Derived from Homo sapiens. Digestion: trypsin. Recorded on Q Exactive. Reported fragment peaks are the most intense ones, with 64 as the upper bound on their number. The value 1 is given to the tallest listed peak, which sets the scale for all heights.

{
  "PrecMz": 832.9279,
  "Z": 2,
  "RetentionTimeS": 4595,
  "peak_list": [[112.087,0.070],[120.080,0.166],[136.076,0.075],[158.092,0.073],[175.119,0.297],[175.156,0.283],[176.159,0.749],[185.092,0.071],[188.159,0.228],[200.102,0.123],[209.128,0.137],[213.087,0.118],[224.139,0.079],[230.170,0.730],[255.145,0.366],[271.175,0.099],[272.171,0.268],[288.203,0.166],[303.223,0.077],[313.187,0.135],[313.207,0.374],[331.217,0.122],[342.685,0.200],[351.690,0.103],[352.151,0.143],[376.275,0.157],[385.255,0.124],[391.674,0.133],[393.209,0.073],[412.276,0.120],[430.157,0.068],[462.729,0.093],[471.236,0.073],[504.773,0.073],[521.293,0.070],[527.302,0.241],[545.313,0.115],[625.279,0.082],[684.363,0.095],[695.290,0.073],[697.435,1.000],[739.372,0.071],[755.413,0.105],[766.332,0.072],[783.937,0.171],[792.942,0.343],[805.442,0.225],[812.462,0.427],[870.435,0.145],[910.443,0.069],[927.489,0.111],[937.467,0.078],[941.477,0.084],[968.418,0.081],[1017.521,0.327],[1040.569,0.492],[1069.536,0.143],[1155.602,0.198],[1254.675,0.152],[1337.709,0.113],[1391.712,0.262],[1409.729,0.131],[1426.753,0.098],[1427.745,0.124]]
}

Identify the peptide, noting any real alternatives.
[TMT6plex]-T[Phospho]VDIDDAQILPR
Posterior probability: 0.99

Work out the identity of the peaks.
imm R-NH3 = 112.09, y1-NH3 = 158.09, y1 = 175.12, whole tag = 230.17, y2-NH3 = 255.15, y2 = 272.17, int(AQI) = 313.19, y3 = 385.26, b2-H3PO4 = 412.28, int(DDAQ) = 430.16, b3-H3PO4 = 527.30, b3 = 625.28, y6 = 697.44, b5-H3PO4 = 755.41, precursor-H3PO4^2+ = 783.94, y7 = 812.46, b6-H3PO4 = 870.44, y8 = 927.49, b7-H3PO4 = 941.48, b6 = 968.42, y9 = 1040.57, b8-H3PO4 = 1069.54, y10 = 1155.60, y11 = 1254.68